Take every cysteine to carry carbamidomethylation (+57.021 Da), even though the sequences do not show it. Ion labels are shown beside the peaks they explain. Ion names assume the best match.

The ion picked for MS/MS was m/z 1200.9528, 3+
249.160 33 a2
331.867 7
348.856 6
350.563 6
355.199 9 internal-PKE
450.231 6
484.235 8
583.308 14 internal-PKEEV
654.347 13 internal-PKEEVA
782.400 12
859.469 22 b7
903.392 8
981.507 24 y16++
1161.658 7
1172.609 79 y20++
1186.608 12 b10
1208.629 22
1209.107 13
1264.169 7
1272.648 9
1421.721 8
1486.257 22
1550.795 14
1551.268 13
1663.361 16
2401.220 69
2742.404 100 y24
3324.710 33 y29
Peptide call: LYPKEEVAQQAPEGVEDVLQTNIFNVMLNRR [tentative]

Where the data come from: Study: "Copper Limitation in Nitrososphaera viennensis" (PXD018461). The sample was sourced from Nitrososphaera viennensis EN76. The sample: strain: EN76; material: cells; treatment: copper limitation (TETA chelator); time: 13 days; extract: TRIzol protein extract. Proteins were proteolysed with trypsin. Instrument for these spectra: Q Exactive Plus. Charge deconvolution was applied to those fragments whose charge was readable.